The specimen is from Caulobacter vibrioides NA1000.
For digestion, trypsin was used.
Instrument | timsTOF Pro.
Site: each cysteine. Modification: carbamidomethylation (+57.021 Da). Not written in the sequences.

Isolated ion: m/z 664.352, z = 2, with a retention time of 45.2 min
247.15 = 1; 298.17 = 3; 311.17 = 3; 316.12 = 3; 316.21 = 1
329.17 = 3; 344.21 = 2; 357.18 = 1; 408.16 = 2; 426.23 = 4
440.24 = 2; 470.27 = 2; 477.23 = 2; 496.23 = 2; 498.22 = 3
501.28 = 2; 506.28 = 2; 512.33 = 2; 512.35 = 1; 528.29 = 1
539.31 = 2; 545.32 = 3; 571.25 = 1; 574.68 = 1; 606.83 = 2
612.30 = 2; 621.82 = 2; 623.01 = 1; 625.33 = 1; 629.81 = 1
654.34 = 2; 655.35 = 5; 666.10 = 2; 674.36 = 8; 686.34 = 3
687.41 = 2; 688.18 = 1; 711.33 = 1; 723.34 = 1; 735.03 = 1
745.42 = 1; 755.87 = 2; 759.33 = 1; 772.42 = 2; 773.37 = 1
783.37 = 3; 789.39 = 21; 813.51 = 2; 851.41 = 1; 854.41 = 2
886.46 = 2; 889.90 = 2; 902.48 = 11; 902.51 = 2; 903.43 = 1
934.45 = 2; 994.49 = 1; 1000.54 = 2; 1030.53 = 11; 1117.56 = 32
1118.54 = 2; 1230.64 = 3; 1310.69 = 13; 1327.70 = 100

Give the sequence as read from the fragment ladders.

The neutral mass is 1326.689 Da for the 2+ precursor at m/z 664.352.

Reading from the C-terminal end, the y series starts at water plus a proton (19.018):
y 545.32: +526.30 = a stretch that the mass alone does not identify
y 674.36: +129.04 = E
y 789.39: +115.03 = D
y 902.48: +113.09 = L/I
y 1030.53: +128.05 = Q
y 1117.56: +87.03 = S
y 1230.64: +113.08 = L/I
How far from the last y ion to MH+? 97.06 = P

b ladder from the N-terminus, baseline proton = 1.007:
b 298.17: +297.16 = a stretch that the mass alone does not identify
b 426.23: +128.06 = Q
b 539.31: +113.08 = L/I
b 654.34: +115.03 = D

That gives PLSQLDE[gap 526.30]; these steps do not settle the rest. L is written for L/I.

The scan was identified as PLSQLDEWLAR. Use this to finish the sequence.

WLAR accounts for the 526.30 gap (calc. 526.302).
Calculated mass 1326.693 Da; observed 1326.689 Da.

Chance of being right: 99%
What each peak is: 1327.70 = p, 1117.56 = y9, 789.39 = y6, 1030.53 = y8, 902.48 = y7, 674.36 = y5, 655.35 = p-H2O²⁺, 426.23 = b4, 545.32 = y4, 329.17 = y5-NH3²⁺, 1230.64 = y10, 298.17 = b3, 539.31 = b5, 606.83 = y10-H2O²⁺, 654.34 = b6, 528.29 = y4-NH3